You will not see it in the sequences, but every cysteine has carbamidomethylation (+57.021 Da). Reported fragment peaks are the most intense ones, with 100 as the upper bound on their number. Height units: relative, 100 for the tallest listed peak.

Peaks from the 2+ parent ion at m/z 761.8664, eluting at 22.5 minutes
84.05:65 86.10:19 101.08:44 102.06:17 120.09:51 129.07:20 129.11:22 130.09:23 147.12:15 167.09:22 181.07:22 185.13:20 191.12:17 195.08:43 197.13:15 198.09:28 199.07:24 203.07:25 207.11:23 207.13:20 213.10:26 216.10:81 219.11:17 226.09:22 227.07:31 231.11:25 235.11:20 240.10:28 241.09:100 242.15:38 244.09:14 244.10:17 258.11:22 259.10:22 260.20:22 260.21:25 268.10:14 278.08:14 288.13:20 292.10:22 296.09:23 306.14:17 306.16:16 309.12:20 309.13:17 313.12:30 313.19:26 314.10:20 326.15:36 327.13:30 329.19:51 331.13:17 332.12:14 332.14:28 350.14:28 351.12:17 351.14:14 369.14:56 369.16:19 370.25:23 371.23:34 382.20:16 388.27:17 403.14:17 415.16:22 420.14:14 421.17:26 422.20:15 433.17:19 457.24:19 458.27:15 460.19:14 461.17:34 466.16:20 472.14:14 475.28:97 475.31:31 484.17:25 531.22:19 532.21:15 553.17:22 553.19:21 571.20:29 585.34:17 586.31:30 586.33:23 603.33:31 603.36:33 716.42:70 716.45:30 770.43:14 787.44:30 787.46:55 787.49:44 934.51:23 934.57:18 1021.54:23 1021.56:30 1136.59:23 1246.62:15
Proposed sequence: EEQDSFALQSQLK - very high, 99%
Mods: none
Chemical formula: C65H103N17O25
Calculated mass: 1521.7311 Da
Intensity explained: 38%
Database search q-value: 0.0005
Taxon: Helicobacter pylori
Stretches of unproven order: none
Assigned peaks:
130.09: y1-NH3
147.12: y1
231.11: a2
241.09: b2-H2O
259.10: b2
260.20: y2
288.13: int(SFA-H2O)
306.14: int(SFA)
313.19: int(ALQ)
329.19: int(LQS)
332.12: int(DSF-H2O)
350.14: int(DSF)
351.14: int(DSF) iso1
369.14: b3-H2O
371.23: y3-NH3
388.27: y3
421.17: int(DSFA)
457.24: int(LQSQ)
458.27: y4-NH3
475.28: y4
484.17: b4-H2O
571.20: b5-H2O
585.34: y5-H2O
586.31: y5-NH3
603.33: y5
716.42: y6
770.43: y7-NH3
787.46: y7
934.51: y8
1021.56: y9
1136.59: y10
1246.62: y11-H2O

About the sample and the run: Experimental condition: organism: Helicobacter pylori. Proteins were proteolysed with trypsin.